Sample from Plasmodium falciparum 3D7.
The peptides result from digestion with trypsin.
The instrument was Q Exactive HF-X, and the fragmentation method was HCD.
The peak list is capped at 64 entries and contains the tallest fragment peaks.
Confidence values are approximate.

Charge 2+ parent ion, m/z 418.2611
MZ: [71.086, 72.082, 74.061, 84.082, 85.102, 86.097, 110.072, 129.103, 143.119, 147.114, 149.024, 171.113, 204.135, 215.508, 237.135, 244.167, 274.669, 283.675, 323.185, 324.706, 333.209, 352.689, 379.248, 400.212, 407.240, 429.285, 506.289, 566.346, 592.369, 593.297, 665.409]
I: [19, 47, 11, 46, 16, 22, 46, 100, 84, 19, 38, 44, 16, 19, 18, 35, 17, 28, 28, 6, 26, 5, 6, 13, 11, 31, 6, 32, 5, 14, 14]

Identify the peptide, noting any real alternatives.
GIVHGKPK
Conf.: 99%

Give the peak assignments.
72.082  imm(V)
84.082  imm(K-NH3)
86.097  imm(L/I)
110.072  imm(H)
129.103  y1-H2O
143.119  a2
147.114  y1
171.113  b2
237.135  internal-VH
244.167  y2
283.675  y5++
323.185  internal-HGK
333.209  y6++
379.248  a4
407.240  b4
429.285  y4
566.346  y5
665.409  y6

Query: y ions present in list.
y1, y2, y4, y5 and y6.

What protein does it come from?
Ribosomal protein L15 (PF3D7_0415900, C0H4A6), residues 78 to 85.

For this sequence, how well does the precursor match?
Calc. m/z 418.2611, error +0.1 ppm.